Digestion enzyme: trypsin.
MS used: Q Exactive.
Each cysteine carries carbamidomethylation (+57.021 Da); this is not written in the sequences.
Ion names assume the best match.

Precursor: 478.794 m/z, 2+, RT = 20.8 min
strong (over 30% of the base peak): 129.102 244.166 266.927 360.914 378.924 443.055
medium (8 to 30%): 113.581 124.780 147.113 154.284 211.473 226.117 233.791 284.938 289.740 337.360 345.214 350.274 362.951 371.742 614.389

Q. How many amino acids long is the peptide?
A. A total of 9 residues.

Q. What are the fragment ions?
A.
- y1, 147.113
- y2, 244.166
- y3, 345.214
- y6, 614.389
- y7^2, 371.742
- y1-H2O, 129.102

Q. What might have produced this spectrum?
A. VDKGVITPK
Estimated probability: 0.99

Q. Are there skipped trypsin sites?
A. 1, namely after K3.

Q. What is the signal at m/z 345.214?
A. You are looking at y3 at m/z 345.214, which corresponds to the last 3 residues (TPK), charge 1+.

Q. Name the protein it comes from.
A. 2',3'-cyclic-nucleotide 2'-phosphodiesterase/3'-nucleotidase (HMPREF9195_00555, A0AA87TFS9, Treponema medium), residues 576 to 584.